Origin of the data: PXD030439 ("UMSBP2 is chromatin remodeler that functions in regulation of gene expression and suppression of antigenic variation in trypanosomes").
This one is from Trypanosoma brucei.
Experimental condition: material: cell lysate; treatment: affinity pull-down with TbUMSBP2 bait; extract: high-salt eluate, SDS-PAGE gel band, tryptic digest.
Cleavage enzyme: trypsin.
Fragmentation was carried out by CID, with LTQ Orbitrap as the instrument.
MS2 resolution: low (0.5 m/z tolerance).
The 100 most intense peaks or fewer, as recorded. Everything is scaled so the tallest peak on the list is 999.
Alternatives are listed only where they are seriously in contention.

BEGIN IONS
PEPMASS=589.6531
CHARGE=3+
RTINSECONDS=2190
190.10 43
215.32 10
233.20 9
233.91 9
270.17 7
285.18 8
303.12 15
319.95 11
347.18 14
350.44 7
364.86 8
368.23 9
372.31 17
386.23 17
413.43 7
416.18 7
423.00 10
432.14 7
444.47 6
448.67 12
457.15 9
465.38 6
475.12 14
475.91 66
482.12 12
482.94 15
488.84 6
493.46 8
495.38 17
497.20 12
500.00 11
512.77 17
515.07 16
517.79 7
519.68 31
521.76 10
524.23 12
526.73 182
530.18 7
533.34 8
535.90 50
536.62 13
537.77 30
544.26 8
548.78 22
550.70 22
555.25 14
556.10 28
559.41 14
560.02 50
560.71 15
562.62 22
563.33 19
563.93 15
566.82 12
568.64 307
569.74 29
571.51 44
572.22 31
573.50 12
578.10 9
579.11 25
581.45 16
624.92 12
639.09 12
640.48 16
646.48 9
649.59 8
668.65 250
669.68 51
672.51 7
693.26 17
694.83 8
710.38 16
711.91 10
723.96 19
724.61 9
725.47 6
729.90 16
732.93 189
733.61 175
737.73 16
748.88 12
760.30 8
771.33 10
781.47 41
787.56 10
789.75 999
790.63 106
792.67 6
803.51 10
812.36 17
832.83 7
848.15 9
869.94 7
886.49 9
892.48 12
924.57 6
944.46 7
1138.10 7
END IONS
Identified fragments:
- 519.68: y8^2+
- 568.64: y9^2+
- 668.65: y11^2+
- 789.75: y13^2+
- 190.10: b1
- 560.02: y9-H2O^2+
- 526.73: b9^2+ or y13^3+
- 732.93: y12^2+ or b12^2+
Sequences that fit:
1. [Acetyl]-M[Oxidation]LEAQVLHANLWKR - fairly high, 90%
Mods: acetylation on the N-terminus and oxidation on M1; Molecular formula: C79H127N23O21S; Calculated mass: 1765.9298 Da; Precursor mass error: +4.4 ppm; Matched intensity: 56%; Backbone bonds with an ion: 4 of 13; Taxon: Trypanosoma brucei